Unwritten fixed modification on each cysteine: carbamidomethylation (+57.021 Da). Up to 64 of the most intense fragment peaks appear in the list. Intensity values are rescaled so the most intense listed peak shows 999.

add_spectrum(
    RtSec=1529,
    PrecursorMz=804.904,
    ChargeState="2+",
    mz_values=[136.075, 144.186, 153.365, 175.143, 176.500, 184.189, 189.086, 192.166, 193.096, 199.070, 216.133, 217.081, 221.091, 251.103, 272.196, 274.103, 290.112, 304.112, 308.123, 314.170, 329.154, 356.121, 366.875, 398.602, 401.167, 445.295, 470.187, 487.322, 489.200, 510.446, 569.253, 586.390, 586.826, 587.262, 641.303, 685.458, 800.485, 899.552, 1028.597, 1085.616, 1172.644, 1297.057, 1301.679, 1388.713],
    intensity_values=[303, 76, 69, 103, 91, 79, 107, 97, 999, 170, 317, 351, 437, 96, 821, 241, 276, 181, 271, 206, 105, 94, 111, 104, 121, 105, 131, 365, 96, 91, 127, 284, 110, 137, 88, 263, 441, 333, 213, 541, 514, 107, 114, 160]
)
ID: unidentified

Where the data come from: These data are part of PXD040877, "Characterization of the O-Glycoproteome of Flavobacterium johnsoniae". The specimen is from Flavobacterium johnsoniae UW101. Experimental condition: strain: UW101; material: soluble fraction; extract: SDS-PAGE gel bands, trypsin digest. Cleavage enzyme: trypsin. Instrument = Orbitrap Fusion Lumos.